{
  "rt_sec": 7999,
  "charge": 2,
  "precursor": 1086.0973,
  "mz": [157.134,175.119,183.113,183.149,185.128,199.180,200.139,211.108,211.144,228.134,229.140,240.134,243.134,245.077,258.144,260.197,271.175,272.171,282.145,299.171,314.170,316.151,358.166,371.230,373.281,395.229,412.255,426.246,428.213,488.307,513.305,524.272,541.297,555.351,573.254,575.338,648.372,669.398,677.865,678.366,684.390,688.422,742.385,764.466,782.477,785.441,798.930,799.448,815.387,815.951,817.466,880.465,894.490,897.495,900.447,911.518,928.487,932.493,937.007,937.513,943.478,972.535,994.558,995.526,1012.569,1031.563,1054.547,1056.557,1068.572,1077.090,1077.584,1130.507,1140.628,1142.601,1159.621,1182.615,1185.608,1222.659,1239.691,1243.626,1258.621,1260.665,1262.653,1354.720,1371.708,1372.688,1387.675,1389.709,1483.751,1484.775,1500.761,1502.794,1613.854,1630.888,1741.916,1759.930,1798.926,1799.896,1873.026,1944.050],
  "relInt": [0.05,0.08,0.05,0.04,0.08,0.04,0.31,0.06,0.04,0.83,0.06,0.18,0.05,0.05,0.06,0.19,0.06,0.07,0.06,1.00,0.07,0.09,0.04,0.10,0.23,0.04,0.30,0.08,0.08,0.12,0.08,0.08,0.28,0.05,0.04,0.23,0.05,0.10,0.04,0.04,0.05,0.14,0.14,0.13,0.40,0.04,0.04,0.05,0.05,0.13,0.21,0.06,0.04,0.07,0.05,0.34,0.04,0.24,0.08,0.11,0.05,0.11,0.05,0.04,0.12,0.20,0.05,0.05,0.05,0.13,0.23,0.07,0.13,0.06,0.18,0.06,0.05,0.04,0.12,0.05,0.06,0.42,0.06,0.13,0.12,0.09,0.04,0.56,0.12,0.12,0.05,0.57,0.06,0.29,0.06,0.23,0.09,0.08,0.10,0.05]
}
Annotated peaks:
* 260.197 = y2+
* 373.281 = y3+
* 488.307 = y4+
* 575.338 = y5+
* 688.422 = y6+
* 817.466 = y7+
* 932.493 = y8+
* 1031.563 = y9+
* 1159.621 = y10+
* 1260.665 = y11+
* 1389.709 = y12+
* 1502.794 = y13+
* 1630.888 = y14+
* 815.951 = y14++
* 1759.930 = y15+
* 880.465 = y15++
* 1873.026 = y16+
* 937.007 = y16++
* 1944.050 = y17+
* 972.535 = y17++
* 228.134 = b2+
* 299.171 = b3+
* 412.255 = b4+
* 541.297 = b5+
* 669.398 = b6+
* 782.477 = b7+
* 911.518 = b8+
* 1012.569 = b9+
* 1140.628 = b10+
* 1239.691 = b11+
* 1354.720 = b12+
* 677.865 = b12++
* 1483.751 = b13+
* 742.385 = b13++
* 798.930 = b14++
* 799.448 = y7-H2O+
* 1142.601 = y10-NH3+
* 1371.708 = y12-H2O+
* 1372.688 = y12-NH3+
* 1484.775 = y13-H2O+
* 1613.854 = y14-NH3+
* 1741.916 = y15-H2O+
* 211.108 = b2-NH3+
* 282.145 = b3-NH3+
* 395.229 = b4-NH3+
* 524.272 = b5-NH3+
* 764.466 = b7-H2O+
* 894.490 = b8-NH3+
* 994.558 = b9-H2O+
* 1222.659 = b11-NH3+
* 200.139 = a2+
* 271.175 = a3+
* 513.305 = a5+
* 1077.090 = parent-H2O++
* 1077.584 = parent-NH3++
* 157.134 = int. LA-CO
* 185.128 = int. LA
* 240.134 = int. EK-H2O
* 243.134 = int. LE
* 245.077 = int. DE
* 258.144 = int. EK
* 314.170 = int. ALE
* 316.151 = int. LSD
* 371.230 = int. LEK
* 229.140 = b2+ 13C
* 678.366 = b12++ 13C
* 937.513 = y16++ 13C
Ranked matches:
#1 NLALEKLETQVDELSDLIK, 99%
PTMs: none
Chemical formula: C95H163N23O34
Cleavages seen: 16 of 18
Precursor neutral mass: 2170.180 Da
Residues the ladder does not order: N1-L2, I18-K19

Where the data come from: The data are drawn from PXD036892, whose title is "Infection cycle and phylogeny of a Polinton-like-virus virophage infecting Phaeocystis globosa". Conditions of this sample: method: Q Exactive HF. The protein sample was treated with trypsin for digestion. The fragments were produced by HCD.